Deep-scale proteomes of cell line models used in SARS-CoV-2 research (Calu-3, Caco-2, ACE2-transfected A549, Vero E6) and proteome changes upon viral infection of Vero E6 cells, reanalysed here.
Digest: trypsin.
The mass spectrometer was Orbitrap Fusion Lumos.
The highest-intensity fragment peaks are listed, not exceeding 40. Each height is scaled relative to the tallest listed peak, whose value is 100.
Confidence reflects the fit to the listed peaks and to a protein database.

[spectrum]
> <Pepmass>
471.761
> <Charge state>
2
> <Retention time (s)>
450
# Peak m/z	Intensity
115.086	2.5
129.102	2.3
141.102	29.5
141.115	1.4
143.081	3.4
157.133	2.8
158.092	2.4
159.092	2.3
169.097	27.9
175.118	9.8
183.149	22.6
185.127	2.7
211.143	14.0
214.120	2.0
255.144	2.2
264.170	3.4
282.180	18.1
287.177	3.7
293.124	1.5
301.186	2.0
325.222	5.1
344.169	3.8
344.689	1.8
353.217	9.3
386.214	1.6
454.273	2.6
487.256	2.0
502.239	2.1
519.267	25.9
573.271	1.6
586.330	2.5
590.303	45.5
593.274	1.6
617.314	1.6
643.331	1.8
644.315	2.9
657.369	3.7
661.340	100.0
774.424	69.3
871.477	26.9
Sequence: APLAAGTWR - 0.99
Calculated monoisotopic mass: 941.5083 Da
Bond coverage: 6 of 8
Order taken from the database: G6-W8
Peak identities:
115.086	int. AA-CO
141.102	a2
143.081	int. AA
157.133	int. LA-CO
158.092	y1-NH3
159.092	imm. W
169.097	b2
175.118	y1
183.149	int. PL-CO
185.127	int. LA
211.143	int. PL
264.170	b3-H2O
282.180	b3
325.222	a4
344.169	y2-NH3
353.217	b4
502.239	y4-NH3
519.267	y4
573.271	y5-NH3
590.303	y5
643.331	y6-H2O
644.315	y6-NH3
661.340	y6
774.424	y7
871.477	y8